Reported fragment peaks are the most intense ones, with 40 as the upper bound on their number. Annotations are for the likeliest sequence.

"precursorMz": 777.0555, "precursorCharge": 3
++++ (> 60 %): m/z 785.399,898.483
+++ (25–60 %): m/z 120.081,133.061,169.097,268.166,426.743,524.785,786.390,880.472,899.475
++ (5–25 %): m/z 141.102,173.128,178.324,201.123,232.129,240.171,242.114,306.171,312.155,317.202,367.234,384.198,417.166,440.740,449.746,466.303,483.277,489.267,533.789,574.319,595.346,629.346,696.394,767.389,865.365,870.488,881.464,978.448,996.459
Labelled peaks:
b7-H3PO4: 898.483
b6-H3PO4: 785.399
int(PAV): 268.166
y1: 133.061
immonium F: 120.081
int(PAVV): 367.234
b7: 996.459
b4: 629.346
b1: 317.202
b7-H2O: 978.448
y2: 232.129
int(PAVVV): 466.303
b6-H2O: 865.365
int(PAVVVE): 595.346
b3-H2O: 483.277
Ranked matches:
#1 (tmt)-SPSQS(ph)SLPAVVVETFSATVN, probability 60%
#2 (tmt)-SPS(ph)QSSLPAVVVETFSATVN, probability 20%
#3 (tmt)-SPSQSS(ph)LPAVVVETFSATVN, probability 10%
The site of the modification is ambiguous.
Source protein: Bridging integrator 1 (Bin1, A0A3Q4EBK4)
Position in protein: 301-320
Measured neutral mass: 2328.145 Da

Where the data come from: The sample was prepared from Mus musculus. Cleaved with trypsin. The mass spectrometer used for acquisition was Orbitrap Fusion Lumos.